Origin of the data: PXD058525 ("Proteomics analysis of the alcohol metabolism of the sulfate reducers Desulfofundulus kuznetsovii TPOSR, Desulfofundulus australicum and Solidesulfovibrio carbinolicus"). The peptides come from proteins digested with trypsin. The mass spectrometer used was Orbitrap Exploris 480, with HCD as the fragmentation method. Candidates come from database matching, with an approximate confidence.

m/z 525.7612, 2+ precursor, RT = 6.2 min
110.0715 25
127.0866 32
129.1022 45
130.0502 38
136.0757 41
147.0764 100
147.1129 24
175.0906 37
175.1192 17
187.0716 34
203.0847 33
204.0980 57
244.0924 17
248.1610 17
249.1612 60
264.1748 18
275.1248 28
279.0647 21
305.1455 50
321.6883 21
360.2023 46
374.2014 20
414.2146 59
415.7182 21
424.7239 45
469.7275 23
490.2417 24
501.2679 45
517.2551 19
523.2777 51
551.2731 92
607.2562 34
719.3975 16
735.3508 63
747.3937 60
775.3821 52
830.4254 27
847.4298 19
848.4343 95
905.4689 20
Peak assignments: 147.1129: y(1) +K, 607.2562: y(5), 735.3508: y(6) +K, 848.4343: y(7) +L, 424.7239: y(7)++, 490.2417: y(8)++ +M, 203.0847: b(2) +AM, 129.1022: y(1)-H2O, 830.4254: y(7)-H2O, 415.7182: y(7)-H2O++, 175.0906: a(2)
Match: AMLKEDSEK
Certainty: high
Chemical formula: C43H75N11O17S
Calculated mass: 1049.5063 Da
Mass error: +1.5 ppm
Intensity explained: 29%
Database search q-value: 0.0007
Neutral mass: 1049.508 Da
Peptide ends: one end was not made by the enzyme
Residues the ladder does not order: E5-E8